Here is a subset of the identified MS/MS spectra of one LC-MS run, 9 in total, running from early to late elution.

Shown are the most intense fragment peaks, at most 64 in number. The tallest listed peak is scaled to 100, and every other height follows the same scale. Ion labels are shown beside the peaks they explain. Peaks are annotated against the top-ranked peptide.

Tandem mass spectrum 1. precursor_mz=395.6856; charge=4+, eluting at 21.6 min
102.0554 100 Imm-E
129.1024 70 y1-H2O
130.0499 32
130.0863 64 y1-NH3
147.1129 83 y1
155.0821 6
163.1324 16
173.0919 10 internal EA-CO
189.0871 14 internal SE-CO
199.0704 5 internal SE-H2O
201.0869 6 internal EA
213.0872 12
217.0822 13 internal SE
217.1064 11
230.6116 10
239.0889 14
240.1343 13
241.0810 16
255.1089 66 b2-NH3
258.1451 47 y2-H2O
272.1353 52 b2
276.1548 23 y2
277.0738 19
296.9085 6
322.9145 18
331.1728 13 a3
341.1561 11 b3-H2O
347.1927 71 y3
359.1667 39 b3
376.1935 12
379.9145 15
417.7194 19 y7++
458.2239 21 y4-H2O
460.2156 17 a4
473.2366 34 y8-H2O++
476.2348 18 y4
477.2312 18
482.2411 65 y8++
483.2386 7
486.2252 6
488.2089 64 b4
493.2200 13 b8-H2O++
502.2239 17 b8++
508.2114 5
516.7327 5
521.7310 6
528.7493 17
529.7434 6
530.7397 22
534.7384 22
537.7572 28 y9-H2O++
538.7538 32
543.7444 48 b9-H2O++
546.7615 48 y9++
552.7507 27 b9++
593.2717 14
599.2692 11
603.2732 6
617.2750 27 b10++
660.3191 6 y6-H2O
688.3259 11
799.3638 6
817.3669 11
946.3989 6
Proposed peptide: DRSEEERTTEAEK
Reliability: 99%
Monoisotopic mass: 1578.7122 Da
Source protein: Moesin (MSN, P26038)
Location: 502-514
Organism: Homo sapiens
Order not shown by the fragments: D1-R2, R7-T8

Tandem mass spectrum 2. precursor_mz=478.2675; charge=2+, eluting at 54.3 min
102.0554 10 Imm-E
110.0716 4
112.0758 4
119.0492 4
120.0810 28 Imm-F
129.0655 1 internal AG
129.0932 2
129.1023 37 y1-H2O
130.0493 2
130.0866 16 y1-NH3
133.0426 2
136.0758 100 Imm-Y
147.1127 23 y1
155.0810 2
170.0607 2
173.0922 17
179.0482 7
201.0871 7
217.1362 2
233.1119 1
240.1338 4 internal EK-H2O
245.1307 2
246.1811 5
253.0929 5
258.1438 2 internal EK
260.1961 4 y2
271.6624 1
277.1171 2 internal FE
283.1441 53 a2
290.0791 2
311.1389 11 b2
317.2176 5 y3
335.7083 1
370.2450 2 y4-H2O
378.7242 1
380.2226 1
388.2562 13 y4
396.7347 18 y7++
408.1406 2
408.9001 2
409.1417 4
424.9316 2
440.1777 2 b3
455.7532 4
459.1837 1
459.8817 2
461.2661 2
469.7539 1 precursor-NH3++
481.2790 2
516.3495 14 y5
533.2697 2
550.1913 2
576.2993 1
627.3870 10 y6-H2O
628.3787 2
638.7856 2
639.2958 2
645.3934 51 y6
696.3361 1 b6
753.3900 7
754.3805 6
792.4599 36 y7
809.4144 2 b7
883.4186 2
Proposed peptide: YFEKAGLK
Reliability: 99%
Monoisotopic mass: 954.5175 Da
Source protein: Protein S100-P (S100P, P25815)
Location: 88-95
Organism: Homo sapiens
Order not shown by the fragments: none

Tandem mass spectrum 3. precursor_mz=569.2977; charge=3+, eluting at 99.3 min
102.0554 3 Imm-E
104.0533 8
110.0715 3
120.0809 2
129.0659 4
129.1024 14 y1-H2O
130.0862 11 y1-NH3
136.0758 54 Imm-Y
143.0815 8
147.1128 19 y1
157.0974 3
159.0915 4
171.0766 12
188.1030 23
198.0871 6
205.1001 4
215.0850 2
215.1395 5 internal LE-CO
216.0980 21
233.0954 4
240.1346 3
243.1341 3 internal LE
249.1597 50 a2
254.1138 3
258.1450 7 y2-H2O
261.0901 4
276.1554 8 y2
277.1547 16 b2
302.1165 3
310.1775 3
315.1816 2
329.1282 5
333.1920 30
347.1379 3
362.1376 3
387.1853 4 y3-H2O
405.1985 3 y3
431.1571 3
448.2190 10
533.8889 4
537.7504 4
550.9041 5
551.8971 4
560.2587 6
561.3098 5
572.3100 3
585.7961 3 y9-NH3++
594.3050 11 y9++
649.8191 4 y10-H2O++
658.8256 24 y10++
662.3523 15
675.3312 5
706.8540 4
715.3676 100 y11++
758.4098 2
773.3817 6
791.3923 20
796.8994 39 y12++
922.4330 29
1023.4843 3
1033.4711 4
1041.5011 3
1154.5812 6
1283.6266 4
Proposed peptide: LYLEQLRQQEEEK
Reliability: 99%
Monoisotopic mass: 1704.8683 Da
Source protein: U3 small nucleolar RNA-interacting protein 2 (RRP9, O43818)
Location: 85-97
Organism: Homo sapiens
Order not shown by the fragments: Q5-E10

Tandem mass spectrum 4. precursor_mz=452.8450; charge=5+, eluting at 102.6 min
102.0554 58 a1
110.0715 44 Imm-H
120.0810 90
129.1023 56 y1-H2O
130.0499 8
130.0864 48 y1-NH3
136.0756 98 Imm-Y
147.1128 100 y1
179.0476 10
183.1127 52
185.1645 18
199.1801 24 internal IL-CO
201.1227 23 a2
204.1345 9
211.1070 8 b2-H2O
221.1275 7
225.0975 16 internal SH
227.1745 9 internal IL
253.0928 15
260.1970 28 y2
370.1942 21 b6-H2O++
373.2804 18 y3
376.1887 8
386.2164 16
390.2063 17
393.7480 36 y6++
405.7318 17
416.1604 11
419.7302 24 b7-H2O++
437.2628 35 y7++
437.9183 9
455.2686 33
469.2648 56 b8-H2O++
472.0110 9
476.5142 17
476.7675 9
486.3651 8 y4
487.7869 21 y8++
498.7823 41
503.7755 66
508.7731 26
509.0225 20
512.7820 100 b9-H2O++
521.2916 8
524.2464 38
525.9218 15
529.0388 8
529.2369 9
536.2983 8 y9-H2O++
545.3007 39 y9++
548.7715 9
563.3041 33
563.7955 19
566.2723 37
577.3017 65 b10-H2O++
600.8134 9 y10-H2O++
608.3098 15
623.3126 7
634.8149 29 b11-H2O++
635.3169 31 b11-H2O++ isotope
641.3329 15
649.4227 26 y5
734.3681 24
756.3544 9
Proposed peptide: EVESRRVVSEDTSHYILIK
Reliability: 99%
Monoisotopic mass: 2259.1859 Da
Source protein: DNA excision repair protein ERCC-5 (ERCC5, P28715)
Location: 275-293
Organism: Homo sapiens
Order not shown by the fragments: E1-E10

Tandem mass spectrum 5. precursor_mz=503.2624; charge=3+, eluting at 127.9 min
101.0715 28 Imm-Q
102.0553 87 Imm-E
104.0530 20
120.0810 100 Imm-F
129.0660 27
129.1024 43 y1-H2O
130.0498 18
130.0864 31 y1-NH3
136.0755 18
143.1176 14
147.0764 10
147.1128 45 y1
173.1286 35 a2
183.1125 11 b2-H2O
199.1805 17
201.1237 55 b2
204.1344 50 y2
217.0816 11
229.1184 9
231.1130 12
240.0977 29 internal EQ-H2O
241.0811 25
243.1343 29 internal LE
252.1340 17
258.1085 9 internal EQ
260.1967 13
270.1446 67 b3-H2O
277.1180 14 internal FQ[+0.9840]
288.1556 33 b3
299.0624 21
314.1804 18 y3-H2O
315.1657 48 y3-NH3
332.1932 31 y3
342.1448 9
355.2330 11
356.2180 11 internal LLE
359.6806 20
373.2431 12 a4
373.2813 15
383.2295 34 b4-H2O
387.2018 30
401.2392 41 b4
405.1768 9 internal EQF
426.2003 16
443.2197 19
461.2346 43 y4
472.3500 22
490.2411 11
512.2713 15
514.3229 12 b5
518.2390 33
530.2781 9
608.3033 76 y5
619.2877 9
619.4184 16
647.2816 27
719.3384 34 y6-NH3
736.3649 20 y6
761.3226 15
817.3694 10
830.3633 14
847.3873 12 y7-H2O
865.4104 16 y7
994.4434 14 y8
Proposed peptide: ISSLLEEQFQ[+0.9840]QGK
Reliability: 98%
Monoisotopic mass: 1506.7566 Da
Source protein: Small ribosomal subunit protein eS8 (RPS8, P62241)
Location: 158-170
Organism: Homo sapiens
Order not shown by the fragments: I1-S2

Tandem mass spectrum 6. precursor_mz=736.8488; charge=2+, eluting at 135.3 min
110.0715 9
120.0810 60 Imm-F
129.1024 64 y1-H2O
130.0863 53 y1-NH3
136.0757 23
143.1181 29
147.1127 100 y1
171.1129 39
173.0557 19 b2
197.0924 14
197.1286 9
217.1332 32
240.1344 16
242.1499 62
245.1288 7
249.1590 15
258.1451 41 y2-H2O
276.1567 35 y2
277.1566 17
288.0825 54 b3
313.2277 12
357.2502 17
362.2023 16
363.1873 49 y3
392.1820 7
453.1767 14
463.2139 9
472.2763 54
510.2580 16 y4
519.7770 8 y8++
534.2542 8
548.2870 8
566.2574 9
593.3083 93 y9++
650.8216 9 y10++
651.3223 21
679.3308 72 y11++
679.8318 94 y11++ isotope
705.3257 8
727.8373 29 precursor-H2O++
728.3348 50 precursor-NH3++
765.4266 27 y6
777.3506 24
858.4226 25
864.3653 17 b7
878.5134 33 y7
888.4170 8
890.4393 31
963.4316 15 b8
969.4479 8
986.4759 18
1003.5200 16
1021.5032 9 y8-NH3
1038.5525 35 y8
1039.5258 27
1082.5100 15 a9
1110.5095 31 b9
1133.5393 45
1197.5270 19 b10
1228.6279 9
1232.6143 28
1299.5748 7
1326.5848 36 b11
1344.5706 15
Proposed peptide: DGDFC[+57.0215]IRVFSEK
Reliability: 99%
Monoisotopic mass: 1471.6766 Da
Source protein: Calpain-2 catalytic subunit (CAPN2, P17655)
Location: 494-505
Organism: Homo sapiens
Order not shown by the fragments: none

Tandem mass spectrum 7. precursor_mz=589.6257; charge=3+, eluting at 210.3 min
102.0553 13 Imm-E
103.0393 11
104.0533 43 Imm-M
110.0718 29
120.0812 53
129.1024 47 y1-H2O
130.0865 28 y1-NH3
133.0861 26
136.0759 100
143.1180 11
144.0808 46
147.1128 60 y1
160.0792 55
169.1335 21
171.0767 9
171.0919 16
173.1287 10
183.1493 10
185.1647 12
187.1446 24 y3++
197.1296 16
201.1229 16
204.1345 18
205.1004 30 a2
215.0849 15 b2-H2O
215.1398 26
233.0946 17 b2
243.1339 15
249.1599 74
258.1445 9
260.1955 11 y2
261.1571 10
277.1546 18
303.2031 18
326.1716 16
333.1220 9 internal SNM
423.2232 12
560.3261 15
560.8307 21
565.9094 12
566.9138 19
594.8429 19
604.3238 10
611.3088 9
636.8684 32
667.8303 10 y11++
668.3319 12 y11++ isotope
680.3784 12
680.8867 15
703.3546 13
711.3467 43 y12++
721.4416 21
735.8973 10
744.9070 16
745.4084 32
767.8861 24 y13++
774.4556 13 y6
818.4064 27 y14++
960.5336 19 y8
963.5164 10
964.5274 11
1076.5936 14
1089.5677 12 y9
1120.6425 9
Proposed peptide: MTISNMEADMNRLLK
Reliability: 99%
Monoisotopic mass: 1765.8525 Da
Source protein: Kinesin-like protein KIF21A (KIF21A, Q7Z4S6)
Location: 938-952
Organism: Homo sapiens
Order not shown by the fragments: N5-M6, A8-D9, M10-R12

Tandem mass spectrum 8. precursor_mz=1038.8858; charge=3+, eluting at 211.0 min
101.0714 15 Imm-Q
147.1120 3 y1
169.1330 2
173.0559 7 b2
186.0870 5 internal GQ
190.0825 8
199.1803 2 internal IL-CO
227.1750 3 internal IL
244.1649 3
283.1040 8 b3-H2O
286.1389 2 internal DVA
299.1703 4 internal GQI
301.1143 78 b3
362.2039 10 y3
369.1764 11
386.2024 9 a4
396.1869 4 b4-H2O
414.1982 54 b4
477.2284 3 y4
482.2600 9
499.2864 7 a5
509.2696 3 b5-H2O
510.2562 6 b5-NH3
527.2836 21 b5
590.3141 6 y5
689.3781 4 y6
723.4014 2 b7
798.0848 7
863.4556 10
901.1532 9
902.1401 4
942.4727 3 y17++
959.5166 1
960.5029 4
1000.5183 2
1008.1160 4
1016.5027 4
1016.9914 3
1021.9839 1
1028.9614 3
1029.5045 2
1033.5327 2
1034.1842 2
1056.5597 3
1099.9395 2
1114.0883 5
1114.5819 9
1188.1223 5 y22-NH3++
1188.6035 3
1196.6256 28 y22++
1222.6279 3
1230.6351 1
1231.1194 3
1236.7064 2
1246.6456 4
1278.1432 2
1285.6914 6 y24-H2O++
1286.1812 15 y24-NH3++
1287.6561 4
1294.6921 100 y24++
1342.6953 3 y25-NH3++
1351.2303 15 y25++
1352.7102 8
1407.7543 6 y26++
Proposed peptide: DGQILPVPNVVVRDVAC[+57.0215]GANHTLVLDSQK
Reliability: 90%
Monoisotopic mass: 3113.6292 Da
Source protein: Protein RCC2 (RCC2, Q9P258)
Location: 321-349
Organism: Homo sapiens
Order not shown by the fragments: D1-G2, P6-V7, P8-V12, R13-L23, S27-Q28

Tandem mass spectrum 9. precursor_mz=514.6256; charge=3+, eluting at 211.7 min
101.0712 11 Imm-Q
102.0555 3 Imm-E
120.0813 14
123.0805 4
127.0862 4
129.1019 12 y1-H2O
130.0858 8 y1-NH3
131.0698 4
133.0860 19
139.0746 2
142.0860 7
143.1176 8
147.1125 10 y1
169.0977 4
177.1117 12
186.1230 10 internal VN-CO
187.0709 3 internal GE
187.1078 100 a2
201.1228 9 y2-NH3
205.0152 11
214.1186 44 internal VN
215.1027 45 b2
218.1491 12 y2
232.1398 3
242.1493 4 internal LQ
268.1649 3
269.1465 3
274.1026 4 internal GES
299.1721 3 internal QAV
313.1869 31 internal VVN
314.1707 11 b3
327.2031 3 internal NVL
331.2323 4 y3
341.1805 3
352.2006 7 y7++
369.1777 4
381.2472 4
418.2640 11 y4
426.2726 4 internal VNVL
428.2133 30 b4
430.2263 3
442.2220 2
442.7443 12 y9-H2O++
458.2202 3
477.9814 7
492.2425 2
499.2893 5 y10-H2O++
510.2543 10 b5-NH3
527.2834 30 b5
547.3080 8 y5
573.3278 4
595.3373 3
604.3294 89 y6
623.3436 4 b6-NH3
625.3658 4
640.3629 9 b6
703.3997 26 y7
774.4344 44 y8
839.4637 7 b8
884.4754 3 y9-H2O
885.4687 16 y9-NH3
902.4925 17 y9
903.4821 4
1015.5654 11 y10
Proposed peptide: DVVNVLQAVGESLAK
Reliability: 99%
Monoisotopic mass: 1540.8461 Da
Source protein: GRIP and coiled-coil domain-containing protein 2 (GCC2, Q8IWJ2)
Location: 778-792
Organism: Homo sapiens
Order not shown by the fragments: D1-V2

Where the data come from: The sample derives from Homo sapiens. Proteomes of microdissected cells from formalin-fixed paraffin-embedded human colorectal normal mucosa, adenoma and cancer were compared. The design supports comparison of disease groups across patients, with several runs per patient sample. Conditions of this sample: material: colorectal tissue, microdissected cells (FFPE); clinical group: cancer. Peptides were produced with trypsin as the protease. Spectra were acquired by HCD fragmentation.